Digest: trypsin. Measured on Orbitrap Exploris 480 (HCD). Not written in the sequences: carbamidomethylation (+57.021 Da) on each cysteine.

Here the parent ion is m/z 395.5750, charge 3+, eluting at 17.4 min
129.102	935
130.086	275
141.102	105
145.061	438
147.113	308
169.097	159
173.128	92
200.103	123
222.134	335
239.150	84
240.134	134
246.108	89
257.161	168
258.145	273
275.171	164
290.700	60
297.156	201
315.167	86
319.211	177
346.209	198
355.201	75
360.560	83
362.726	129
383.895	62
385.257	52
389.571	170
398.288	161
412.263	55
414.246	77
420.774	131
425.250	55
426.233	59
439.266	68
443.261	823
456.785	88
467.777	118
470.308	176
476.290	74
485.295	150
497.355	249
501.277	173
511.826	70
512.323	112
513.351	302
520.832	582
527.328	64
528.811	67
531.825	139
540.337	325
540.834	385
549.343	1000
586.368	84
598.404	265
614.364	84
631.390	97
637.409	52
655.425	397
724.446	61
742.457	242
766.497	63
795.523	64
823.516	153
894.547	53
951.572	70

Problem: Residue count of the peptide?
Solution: 11 residues long.

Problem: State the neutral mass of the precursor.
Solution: 1183.703 Da [(m/z − 1.00728) × 3].

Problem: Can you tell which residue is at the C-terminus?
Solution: Residue: lysine (K).

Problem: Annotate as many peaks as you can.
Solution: 129.102 = y1-H2O, 130.086 = y1-NH3, 141.102 = int PA-CO, 145.061 = b2, 147.113 = y1, 169.097 = int PA, 200.103 = int AQ, 222.134 = y4^2, 246.108 = b3, 257.161 = y2-H2O, 258.145 = y2-NH3, 275.171 = y2, 297.156 = int PAQ, 346.209 = y3, 362.726 = b7-H2O^2, 389.571 = prec-H2O^3, 398.288 = int RLK, 412.263 = y7-NH3^2, 414.246 = int GTVR, 420.774 = y7^2, 425.250 = y4-H2O, 426.233 = y4-NH3, 443.261 = y4, 470.308 = y8^2, 497.355 = int VRLK, 501.277 = b5, 511.826 = y9-H2O^2, 512.323 = y9-NH3^2, 520.832 = y9^2, 540.337 = y10-H2O^2, 540.834 = y10-NH3^2, 549.343 = y10^2, 586.368 = a6, 614.364 = b6, 724.446 = b7-H2O, 742.457 = b7, 823.516 = y7-NH3

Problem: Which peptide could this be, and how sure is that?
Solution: SGTVRLKPAQK
Estimated confidence: near certain

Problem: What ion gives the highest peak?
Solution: Ion y10^2 is the peak at m/z 549.343: the last 10 residues (GTVRLKPAQK), charge 2+.

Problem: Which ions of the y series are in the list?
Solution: y1, y2, y3, y4, y7, y8, y9 and y10.

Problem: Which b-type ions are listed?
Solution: b2, b3, b5, b6 and b7.